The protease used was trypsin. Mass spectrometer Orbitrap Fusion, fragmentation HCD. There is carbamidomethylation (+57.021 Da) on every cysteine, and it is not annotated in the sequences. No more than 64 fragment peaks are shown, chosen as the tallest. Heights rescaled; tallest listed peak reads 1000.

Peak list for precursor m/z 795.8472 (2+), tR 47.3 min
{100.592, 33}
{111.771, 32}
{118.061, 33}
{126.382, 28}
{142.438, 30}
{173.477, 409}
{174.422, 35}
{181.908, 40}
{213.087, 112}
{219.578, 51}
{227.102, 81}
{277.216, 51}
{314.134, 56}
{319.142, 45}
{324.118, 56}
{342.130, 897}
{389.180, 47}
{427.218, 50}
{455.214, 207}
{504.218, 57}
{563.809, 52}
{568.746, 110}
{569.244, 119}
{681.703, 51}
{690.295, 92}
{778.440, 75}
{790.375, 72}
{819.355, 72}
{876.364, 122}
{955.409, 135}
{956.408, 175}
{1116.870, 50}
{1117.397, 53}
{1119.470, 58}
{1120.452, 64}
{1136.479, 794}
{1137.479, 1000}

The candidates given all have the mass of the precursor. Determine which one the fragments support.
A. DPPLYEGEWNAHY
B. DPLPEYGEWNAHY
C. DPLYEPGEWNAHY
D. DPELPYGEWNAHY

D fits best. Matched b and y ion counts: 6 for A, 6 for B, 6 for C and 9 for D.

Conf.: 99%
Interpreted peaks: b2 (213.087), internal PE (227.102), a3 (314.134), y2 (319.142), b3-H2O (324.118), b3 (342.130), a4 (427.218), b4 (455.214), y4 (504.218), y9(2+) (568.746), y9(2+) M+1 (569.244), y5 (690.295), y7 (876.364), y9-NH3 (1119.470), y9 (1136.479), y9 M+1 (1137.479)